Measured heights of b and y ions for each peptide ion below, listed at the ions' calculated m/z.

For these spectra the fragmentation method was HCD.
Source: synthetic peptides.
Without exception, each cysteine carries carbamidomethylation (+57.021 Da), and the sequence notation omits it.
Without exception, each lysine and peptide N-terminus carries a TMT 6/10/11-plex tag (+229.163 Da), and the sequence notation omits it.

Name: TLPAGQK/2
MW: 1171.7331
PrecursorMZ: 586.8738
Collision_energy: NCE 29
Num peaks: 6
331.218 200 b1
376.276 133 y1
444.302 733 b2
561.356 67 y3
729.446 999 y5
842.530 200 y6

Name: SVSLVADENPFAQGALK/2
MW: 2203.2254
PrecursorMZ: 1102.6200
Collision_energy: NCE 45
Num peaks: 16
317.202 739 b1
376.276 430 y1
416.271 430 b2
489.360 170 y2
503.303 999 b3
560.397 70 y3
616.387 559 b4
617.418 240 y4
715.455 250 b5
745.477 50 y5
786.492 90 b6
816.514 50 y6
901.519 190 b7
1030.562 50 b8
1060.635 30 y8
1144.605 50 b9

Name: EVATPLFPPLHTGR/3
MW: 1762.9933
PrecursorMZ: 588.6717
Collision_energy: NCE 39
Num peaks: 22
175.119 80 y1
232.140 40 y2
235.627 100 y4^2
292.169 40 y5^2
333.188 100 y3
340.696 380 y6^2
359.213 170 b1
389.222 739 y7^2
458.281 250 b2
470.247 210 y4
529.318 450 b3
583.331 140 y5
630.366 999 b4
680.384 709 y6
703.401 10 y13^2
727.419 40 b5
777.437 789 y7
840.503 400 b6
924.505 120 y8
987.571 60 b7
1037.589 20 y9
1134.642 10 y10

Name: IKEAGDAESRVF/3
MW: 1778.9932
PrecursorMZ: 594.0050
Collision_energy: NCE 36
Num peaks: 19
166.086 160 y1
265.155 90 y2
343.254 130 b1
350.760 110 b2^2
415.281 320 b3^2
421.256 30 y3
450.800 110 b4^2
479.310 70 b5^2
508.288 629 y4
536.824 999 b6^2
572.342 330 b7^2
636.864 629 b8^2
680.380 270 b9^2
708.367 699 y6
719.380 220 y11^2
823.394 50 y7
880.416 150 y8
951.453 210 y9
1080.496 110 y10

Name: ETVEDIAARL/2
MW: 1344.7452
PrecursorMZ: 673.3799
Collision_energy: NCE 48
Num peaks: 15
132.102 30 y1
272.184 60 y5^2
288.203 120 y2
359.213 549 b1
430.277 999 y4
460.260 450 b2
543.361 410 y5
559.329 290 b3
658.388 60 y6
688.371 190 b4
787.431 20 y7
803.398 959 b5
886.499 20 y8
916.482 80 b6
987.520 60 b7

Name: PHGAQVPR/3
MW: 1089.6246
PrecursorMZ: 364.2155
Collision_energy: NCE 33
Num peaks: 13
175.119 480 y1
232.645 999 b2^2
261.155 809 b3^2
272.172 480 y2
296.674 260 b4^2
360.703 160 b5^2
371.240 300 y3
464.282 120 b2
499.299 440 y4
521.303 100 b3
570.336 230 y5
592.340 220 b4
627.357 539 y6

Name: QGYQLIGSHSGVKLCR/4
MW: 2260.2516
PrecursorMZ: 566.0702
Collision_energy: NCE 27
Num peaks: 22
175.119 20 y1
395.896 50 y8^3
415.250 50 b2
424.906 40 y9^3
443.913 140 y10^3
481.294 60 y6^2
481.608 160 y11^3
519.303 50 y12^3
524.810 160 y7^2
578.314 160 b3
593.340 150 y8^2
607.330 20 b9^2
636.856 160 y9^2
650.846 20 b10^2
665.367 999 y10^2
696.387 20 b15^3
706.372 310 b4
721.909 370 y11^2
778.451 130 y12^2
819.456 240 b5
932.540 30 b6
989.562 20 b7

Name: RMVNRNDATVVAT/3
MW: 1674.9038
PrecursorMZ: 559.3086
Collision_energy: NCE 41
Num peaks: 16
120.066 869 y1
191.103 350 y2
193.639 10 b1^2
365.715 10 b4^2
386.271 70 b1
443.766 80 b5^2
500.787 70 b6^2
517.312 20 b2
558.301 879 b7^2
593.819 240 b8^2
644.343 999 b9^2
676.351 40 y7
693.877 749 b10^2
730.423 110 b4
743.411 200 b11^2
778.930 20 b12^2

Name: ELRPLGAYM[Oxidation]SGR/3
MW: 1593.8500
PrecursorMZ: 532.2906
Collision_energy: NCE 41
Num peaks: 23
175.119 999 y1
232.140 438 y2
314.703 701 b3^2
319.172 386 y3
359.213 999 b1
363.229 53 b4^2
419.771 35 b5^2
448.282 175 b6^2
466.208 70 y4
472.297 631 b2
483.800 596 b7^2
484.237 35 y9^2
565.332 631 b8^2
618.830 35 y11^2
628.398 88 b3
629.271 53 y5
682.366 35 b10^2
700.308 35 y6
757.330 140 y7
870.414 35 y8
895.556 35 b6
966.593 123 b7
1129.657 88 b8

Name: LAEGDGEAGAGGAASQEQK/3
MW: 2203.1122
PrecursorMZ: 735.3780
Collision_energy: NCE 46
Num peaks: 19
252.671 30 y2^2
343.254 519 b1
376.276 909 y1
414.291 589 b2
504.334 589 y2
543.334 609 b3
600.355 280 b4
633.377 480 y3
715.382 999 b5
761.435 120 y4
772.404 889 b6
848.468 270 y5
901.446 949 b7
919.505 100 y6
972.484 220 b8
1029.505 280 b9
1100.542 60 b10
1157.564 60 b11
1214.585 60 b12

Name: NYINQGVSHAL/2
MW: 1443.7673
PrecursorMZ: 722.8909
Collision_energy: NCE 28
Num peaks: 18
340.198 250 y3
344.213 40 b1
427.230 240 y4
507.276 50 b2
526.298 20 y5
583.320 50 y6
620.361 110 b3
621.825 689 b9^2
657.344 999 b10^2
711.378 20 y7
734.403 80 b4
825.421 30 y8
862.462 90 b5
919.484 130 b6
938.505 10 y9
1018.552 310 b7
1101.569 10 y10
1105.584 320 b8

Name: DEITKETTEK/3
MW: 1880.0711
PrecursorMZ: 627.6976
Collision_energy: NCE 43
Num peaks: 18
345.197 829 b1
376.276 819 y1
474.240 999 b2
505.318 270 y2
523.318 120 b5^2
587.324 400 b3
587.840 210 b6^2
597.361 80 y6^2
606.366 290 y3
638.363 90 b7^2
647.885 120 y7^2
688.371 230 b4
688.887 40 b8^2
704.427 70 y8^2
707.414 360 y4
753.409 80 b9^2
768.948 140 y9^2
836.456 200 y5

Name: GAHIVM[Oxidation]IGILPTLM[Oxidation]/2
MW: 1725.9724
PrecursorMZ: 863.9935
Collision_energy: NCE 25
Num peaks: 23
166.053 40 y1
279.137 100 y2
380.185 10 y3
477.238 999 y4
484.283 30 b7^2
495.288 20 b3
512.794 170 b8^2
569.336 280 b9^2
590.322 150 y5
608.372 40 b4
625.878 250 b10^2
674.405 20 b11^2
703.406 10 y6
707.440 30 b5
724.928 40 b12^2
760.427 20 y7
781.471 10 b13^2
854.476 30 b6
967.560 50 b7
1024.581 30 b8
1137.665 170 b9
1250.749 509 b10
1448.850 10 b12